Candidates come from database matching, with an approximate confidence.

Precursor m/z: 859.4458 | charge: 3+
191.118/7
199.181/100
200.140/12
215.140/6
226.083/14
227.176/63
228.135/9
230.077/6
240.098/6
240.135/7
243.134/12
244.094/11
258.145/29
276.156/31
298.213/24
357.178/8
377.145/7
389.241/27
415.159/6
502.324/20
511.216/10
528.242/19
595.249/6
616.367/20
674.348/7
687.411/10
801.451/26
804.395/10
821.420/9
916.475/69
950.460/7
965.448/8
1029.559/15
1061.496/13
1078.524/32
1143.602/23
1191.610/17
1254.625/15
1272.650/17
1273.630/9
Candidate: LIAFDNFEQLIENLDNANLIEK (confidence 99%)
Formula: C116H182N28O38
Monoisotopic mass: 2575.3170 Da
Precursor error: -0.5 ppm
Bond coverage: 17 of 21
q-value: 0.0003
From protein: Nucleotide exchange factor Fes1 domain-containing protein (SMACR_04417, A0A8S8ZNA8)
Residues: 97-118
Taxon: Sordaria macrospora
Neutral mass: 2575.316 Da
Stretches of unproven order: F4-N6, E21-K22
Ions assigned: 276.156 -> y2; 389.241 -> y3; 502.324 -> y4; 616.367 -> y5; 687.411 -> y6; 801.451 -> y7; 916.475 -> y8; 1029.559 -> y9; 1143.602 -> y10; 1272.650 -> y11; 227.176 -> b2; 298.213 -> b3; 674.348 -> b6; 821.420 -> b7; 950.460 -> b8; 1078.524 -> b9; 1191.610 -> b10; 258.145 -> y2-H2O; 1254.625 -> y11-H2O; 804.395 -> b7-NH3; 1061.496 -> b9-NH3; 199.181 -> a2; 200.140 -> NL-CO internal; 215.140 -> IE-CO internal; 226.083 -> EN-H2O internal; 228.135 -> NL internal; 230.077 -> DN internal; 243.134 -> IE internal; 244.094 -> EN internal; 357.178 -> IEN internal; 377.145 -> FDN internal; 415.159 -> DNAN internal

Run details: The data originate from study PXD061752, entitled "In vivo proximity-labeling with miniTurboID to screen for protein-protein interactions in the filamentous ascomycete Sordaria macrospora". Sample species: Sordaria macrospora. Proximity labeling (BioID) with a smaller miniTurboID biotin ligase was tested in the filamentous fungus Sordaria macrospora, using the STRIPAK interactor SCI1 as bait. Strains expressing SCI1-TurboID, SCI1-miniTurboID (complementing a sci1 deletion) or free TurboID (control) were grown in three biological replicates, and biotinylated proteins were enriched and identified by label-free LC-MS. Conditions of this sample: material: mycelium, biotin affinity-enriched proteins; medium: Biomalt maize medium. The digest was prepared with trypsin. Instrument of acquisition: Q Exactive HF. Where isotope peaks gave a fragment's charge, it was converted to its singly charged m/z.